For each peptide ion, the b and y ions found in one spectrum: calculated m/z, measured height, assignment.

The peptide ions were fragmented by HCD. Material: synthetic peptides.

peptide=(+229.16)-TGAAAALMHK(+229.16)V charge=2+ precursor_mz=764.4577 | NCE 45
331.218 20 b1+
388.239 28 b2+
459.276 40 b3+
475.344 49 y2+
530.314 53 b4+
601.351 81 b5+
612.403 41 y3+
672.388 100 b6+
743.444 19 y4+
785.472 68 b7+
856.528 7 y5+
916.512 25 b8+
927.565 6 y6+
1053.571 6 b9+

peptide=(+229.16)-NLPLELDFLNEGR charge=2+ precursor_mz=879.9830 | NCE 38
175.119 17 y1+
232.140 20 y2+
344.213 100 b1+
361.183 5 y3+
457.297 48 b2+
554.350 5 b3+
588.310 7 y5+
667.434 11 b4+
735.378 69 y6+
796.477 16 b5+
850.405 7 y7+
909.561 5 b6+
963.489 15 y8+
1024.588 23 b7+
1092.532 6 y9+
1171.656 7 b8+
1302.669 49 y11+
1415.753 9 y12+

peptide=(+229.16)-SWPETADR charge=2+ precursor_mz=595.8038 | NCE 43
175.119 100 y1+
290.146 5 y2+
317.202 68 b1+
361.183 6 y3+
462.231 16 y4+
503.282 46 b2+
591.273 2 y5+
600.334 1 b3+
688.326 16 y6+
729.377 13 b4+
830.425 1 b5+
874.405 3 y7+

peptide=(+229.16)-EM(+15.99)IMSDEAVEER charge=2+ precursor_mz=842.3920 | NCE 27
175.119 54 y1+
304.162 100 y2+
359.213 35 b1+
433.204 6 y3+
506.248 17 b2+
532.273 6 y4+
603.310 36 y5+
619.332 13 b3+
732.352 89 y6+
750.373 15 b4+
934.411 12 y8+
952.432 38 b6+
1065.452 15 y9+
1081.474 14 b7+
1152.511 11 b8+
1178.536 12 y10+
1251.580 12 b9+
1325.571 8 y11+
1380.622 20 b10+
1509.665 7 b11+

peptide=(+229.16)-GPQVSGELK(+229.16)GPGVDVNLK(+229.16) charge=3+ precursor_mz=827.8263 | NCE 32
287.192 29 b1+
376.276 43 y1+
603.403 14 y3+
611.371 29 b4+
677.908 86 b9++
702.471 57 y4+
706.419 57 b10++
742.964 29 y10++
783.456 14 b12++
799.506 43 y11++
817.498 29 y5+
832.990 29 b13++
884.468 29 b7+
890.504 100 b14++
936.054 29 y14++
997.552 14 b8+
1070.641 14 y8+
1098.144 14 y17++
1127.662 43 y9+

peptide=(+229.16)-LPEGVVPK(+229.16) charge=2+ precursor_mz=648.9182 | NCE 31
343.254 93 b1+
376.276 4 y1+
440.307 1 b2+
473.328 70 y2+
477.795 10 y7++
569.350 9 b3+
572.397 12 y3+
626.371 2 b4+
671.465 1 y4+
725.440 12 b5+
728.487 13 y5+
824.508 20 b6+
857.529 3 y6+
954.582 100 y7+

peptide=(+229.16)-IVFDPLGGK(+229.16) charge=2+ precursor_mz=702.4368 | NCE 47
343.254 100 b1+
376.276 16 y1+
433.297 18 y2+
442.323 46 b2+
490.319 41 y3+
589.391 11 b3+
603.403 12 y4+
700.456 56 y5+
704.418 36 b4+
801.471 2 b5+
815.482 3 y6+
962.551 2 y7+
1061.619 1 y8+

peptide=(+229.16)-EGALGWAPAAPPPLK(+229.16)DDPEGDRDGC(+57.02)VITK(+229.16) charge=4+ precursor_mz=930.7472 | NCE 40
359.213 14 b1+
376.276 19 y1+
416.234 14 b2+
477.323 20 y2+
487.271 51 b3+
589.332 15 y8++
590.407 10 y3+
600.355 39 b4+
657.377 100 b5+
675.356 12 y10++
689.476 4 y4+
788.404 65 y12++
791.754 3 y17+++
824.105 6 y18+++
843.456 55 b6+
845.917 5 y13++
849.507 2 y5+
856.456 5 y19+++
906.528 12 y6+
914.493 68 b7+
1011.546 3 b8+
1021.555 5 y7+
1082.583 10 b9+
1153.620 6 b10+
1177.656 6 y8+
1187.128 3 y17++
1235.654 5 y18++
1284.181 2 y19++
1349.704 3 y10+
1575.800 14 y12+
1690.827 1 y13+

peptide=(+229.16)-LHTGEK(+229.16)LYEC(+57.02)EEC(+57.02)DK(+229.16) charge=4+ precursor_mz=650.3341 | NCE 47
240.660 43 b2++
246.155 1 y2++
291.184 24 b3++
319.695 25 b4++
326.170 3 y3++
343.254 74 b1+
375.566 82 b6+++
376.276 100 y1+
384.216 39 b5++
413.260 17 b7+++
467.615 1 b8+++
480.313 36 b2+
491.303 41 y2+
510.629 1 b9+++
562.845 30 b6++
581.361 4 b3+
619.387 12 b7++
638.382 3 b4+
651.333 27 y3+
700.919 6 b8++
765.440 4 b9++
767.425 6 b5+
780.376 8 y4+
909.419 2 y5+

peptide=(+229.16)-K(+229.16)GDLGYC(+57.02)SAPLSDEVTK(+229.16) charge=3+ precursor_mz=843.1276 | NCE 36
294.218 3 b1++
322.728 2 b2++
376.276 56 y1+
380.242 87 b3++
436.784 10 b4++
465.295 29 b5++
477.323 100 y2+
546.826 36 b6++
559.319 16 y8++
576.392 47 y3+
587.428 11 b1+
594.837 2 y9++
626.842 57 b7++
644.450 3 b2+
670.358 82 b8++
705.434 51 y4+
705.876 60 b9++
754.403 5 b10++
759.477 32 b3+
810.945 6 b11++
820.461 40 y5+
854.461 2 b12++
872.561 8 b4+
907.493 86 y6+
911.974 6 b13++
929.582 14 b5+
976.495 3 b14++
1020.577 25 y7+
1092.645 16 b6+
1117.630 90 y8+
1188.667 13 y9+
1252.676 6 b7+
1275.699 8 y10+
1339.708 12 b8+
1410.745 16 b9+
1435.730 2 y11+
1768.899 1 y14+

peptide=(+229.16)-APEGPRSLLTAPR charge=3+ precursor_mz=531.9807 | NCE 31
175.119 15 y1+
272.172 4 y2+
279.174 1 y5++
301.207 12 b1+
343.209 4 y3+
419.243 9 b6++
444.257 9 y4+
462.759 4 b7++
519.301 3 b8++
527.303 54 b3+
534.320 100 y10++
557.341 11 y5+
575.843 3 b9++
584.324 8 b4+
626.367 12 b10++
647.367 16 y12++
661.885 34 b11++
670.425 5 y6+
710.411 7 b12++
757.457 10 y7+

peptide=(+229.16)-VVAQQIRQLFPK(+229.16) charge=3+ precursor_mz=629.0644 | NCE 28
237.168 10 y2++
329.239 48 b1+
376.276 11 y1+
428.307 10 b2+
473.328 100 y2+
499.344 12 b3+
509.324 8 y6++
512.827 63 b7++
576.856 21 b8++
620.397 42 y3+
633.398 33 b9++
693.925 13 y9++
706.932 56 b10++
729.443 22 y10++
733.481 15 y4+
755.461 29 b5+
778.977 71 y11++
861.540 16 y5+
868.545 10 b6+